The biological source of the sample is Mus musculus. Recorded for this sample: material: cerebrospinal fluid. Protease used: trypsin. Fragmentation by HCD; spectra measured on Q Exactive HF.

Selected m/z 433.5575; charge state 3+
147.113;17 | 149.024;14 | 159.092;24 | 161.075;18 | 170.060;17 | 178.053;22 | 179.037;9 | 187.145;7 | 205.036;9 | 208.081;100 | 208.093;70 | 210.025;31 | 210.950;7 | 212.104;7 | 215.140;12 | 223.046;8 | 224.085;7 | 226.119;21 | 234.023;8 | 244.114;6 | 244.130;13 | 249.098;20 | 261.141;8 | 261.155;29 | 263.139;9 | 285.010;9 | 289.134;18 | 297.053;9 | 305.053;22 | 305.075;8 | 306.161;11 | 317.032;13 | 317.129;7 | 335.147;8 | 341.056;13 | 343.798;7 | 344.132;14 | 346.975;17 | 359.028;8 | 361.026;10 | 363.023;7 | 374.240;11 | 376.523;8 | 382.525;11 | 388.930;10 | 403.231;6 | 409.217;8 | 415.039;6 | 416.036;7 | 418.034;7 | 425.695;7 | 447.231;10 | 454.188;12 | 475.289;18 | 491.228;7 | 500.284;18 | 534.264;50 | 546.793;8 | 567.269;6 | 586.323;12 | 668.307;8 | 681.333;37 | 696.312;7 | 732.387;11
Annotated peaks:
y1 +K 147.113
y2 +N 261.155
y3 +L 374.240
y4 +T 475.289
y6 +EQ 732.387
b2 +[Carbamidomethyl]-MQ 317.129
b3 +H 454.188
b4 +L 567.269
b5 +E 696.312
y2-NH3 244.130
y5-NH3 586.323
y9-H2O(2+) 546.793
a1 161.075
a2 289.134
Best candidate: [Carbamidomethyl]-MQHLEQTLNK
Certainty: weak, 60%
Other candidates: MQH[Carbamidomethyl]LEQTLNK, very weak, 10%; M[Carbamidomethyl]QHLEQTLNK, very weak, 5%